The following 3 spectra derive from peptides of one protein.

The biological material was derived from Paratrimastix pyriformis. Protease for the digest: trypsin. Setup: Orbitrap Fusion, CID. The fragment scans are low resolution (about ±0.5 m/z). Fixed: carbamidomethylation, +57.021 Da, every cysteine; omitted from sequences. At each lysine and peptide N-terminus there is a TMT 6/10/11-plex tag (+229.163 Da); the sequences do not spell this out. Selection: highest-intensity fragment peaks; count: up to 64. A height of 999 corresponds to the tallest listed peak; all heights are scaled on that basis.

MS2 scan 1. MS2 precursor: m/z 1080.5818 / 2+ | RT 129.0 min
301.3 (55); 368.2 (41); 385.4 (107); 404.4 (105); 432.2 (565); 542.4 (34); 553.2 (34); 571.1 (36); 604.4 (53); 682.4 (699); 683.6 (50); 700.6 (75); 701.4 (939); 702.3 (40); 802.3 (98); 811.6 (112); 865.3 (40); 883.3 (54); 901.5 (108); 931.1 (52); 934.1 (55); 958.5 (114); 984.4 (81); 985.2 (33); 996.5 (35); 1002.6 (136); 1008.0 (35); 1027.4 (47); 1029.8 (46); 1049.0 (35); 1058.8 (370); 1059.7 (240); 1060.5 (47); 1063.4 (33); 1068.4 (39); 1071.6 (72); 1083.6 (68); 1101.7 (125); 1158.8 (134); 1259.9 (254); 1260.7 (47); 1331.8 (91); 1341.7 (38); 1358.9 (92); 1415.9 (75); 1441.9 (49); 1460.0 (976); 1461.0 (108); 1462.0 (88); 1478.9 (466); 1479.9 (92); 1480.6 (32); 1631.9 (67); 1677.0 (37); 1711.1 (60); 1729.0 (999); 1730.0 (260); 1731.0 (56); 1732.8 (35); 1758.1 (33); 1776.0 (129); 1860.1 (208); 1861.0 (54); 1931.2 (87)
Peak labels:
385.4: y3+
682.4: y6+
811.6: y7+
958.5: y8+
1158.8: y10+
1259.9: y11+
1358.9: y12+
1460.0: y13+
1631.9: y15+
1729.0: y16+
865.3: y16++
1860.1: y17+
301.3: b1+
432.2: b2+
701.4: b5+
802.3: b6+
901.5: b7+
1002.6: b8+
1101.7: b9+
1478.9: b12+
1677.0: b14+
1776.0: b15+
571.1: y10-H2O++
1341.7: y12-NH3+
1441.9: y13-H2O+
1711.1: y16-H2O+
984.4: b8-H2O+
1083.6: b9-H2O+
1331.8: b11-H2O+
1758.1: b15-H2O+
404.4: a2+
1071.6: precursor-H2O++
702.3: b5+ isotope
985.2: b8-H2O+ isotope
1260.7: y11+ isotope
1461.0: y13+ isotope
1479.9: b12+ isotope
1730.0: y16+ isotope
1861.0: y17+ isotope
Best match: AMPGDTVTVTFEPTVPLR, probability 0.99

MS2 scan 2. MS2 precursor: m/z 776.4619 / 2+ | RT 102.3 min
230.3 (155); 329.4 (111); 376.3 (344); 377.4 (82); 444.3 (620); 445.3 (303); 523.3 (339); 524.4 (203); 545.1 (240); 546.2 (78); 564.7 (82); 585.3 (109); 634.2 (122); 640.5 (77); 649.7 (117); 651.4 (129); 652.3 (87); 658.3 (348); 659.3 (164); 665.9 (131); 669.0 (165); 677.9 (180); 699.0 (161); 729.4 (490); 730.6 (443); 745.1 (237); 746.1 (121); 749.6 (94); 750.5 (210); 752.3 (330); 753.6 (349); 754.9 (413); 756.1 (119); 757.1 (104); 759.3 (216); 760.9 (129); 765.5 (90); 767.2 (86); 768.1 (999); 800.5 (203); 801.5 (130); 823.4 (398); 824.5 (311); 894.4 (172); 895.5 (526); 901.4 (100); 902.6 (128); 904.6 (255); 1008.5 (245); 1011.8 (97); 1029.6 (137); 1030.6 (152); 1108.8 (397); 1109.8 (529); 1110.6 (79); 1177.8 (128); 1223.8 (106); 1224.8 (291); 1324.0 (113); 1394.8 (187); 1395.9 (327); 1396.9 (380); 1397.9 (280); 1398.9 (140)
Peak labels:
376.3: y1+
523.3: y2+
651.4: y3+
752.3: y4+
823.4: y5+
894.4: y6+
1108.8: y8+
1223.8: y9+
329.4: b1+
444.3: b2+
545.1: b3+
658.3: b4+
729.4: b5+
800.5: b6+
901.4: b7+
1029.6: b8+
640.5: b4-H2O+
767.2: precursor-H2O++
377.4: y1+ isotope
546.2: b3+ isotope
659.3: b4+ isotope
801.5: b6+ isotope
Best match: VDTLAATQFK, probability 0.99

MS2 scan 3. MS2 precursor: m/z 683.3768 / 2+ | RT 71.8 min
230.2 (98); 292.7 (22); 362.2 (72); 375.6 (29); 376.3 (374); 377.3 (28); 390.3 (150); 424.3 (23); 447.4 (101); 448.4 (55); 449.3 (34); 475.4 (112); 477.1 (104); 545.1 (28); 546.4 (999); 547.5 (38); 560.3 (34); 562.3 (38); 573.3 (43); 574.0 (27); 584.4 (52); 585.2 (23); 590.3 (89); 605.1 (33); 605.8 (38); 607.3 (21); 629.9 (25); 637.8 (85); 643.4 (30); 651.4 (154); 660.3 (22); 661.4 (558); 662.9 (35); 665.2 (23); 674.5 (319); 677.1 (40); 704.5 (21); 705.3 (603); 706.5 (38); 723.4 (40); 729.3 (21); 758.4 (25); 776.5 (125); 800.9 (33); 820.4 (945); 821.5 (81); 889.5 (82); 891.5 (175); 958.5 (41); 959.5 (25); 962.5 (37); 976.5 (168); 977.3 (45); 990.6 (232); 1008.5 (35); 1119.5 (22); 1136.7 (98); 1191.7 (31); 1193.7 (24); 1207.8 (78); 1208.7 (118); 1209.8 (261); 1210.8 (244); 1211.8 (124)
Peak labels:
376.3: y1+
475.4: y2+
546.4: y3+
661.4: y4+
776.5: y5+
889.5: y6+
976.5: y7+
390.3: b1+
477.1: b2+
590.3: b3+
705.3: b4+
820.4: b5+
891.5: b6+
990.6: b7+
643.4: y4-H2O+
758.4: y5-H2O+
958.5: y7-H2O+
362.2: a1+
562.3: a3+
962.5: a7+
674.5: precursor-H2O++
377.3: y1+ isotope
547.5: y3+ isotope
706.5: b4+ isotope
821.5: b5+ isotope
Best match: CSLDDAVK, probability 0.99

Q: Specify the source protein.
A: Protein kinase domain-containing protein (PAPYR_9454, A0ABQ8U8A8).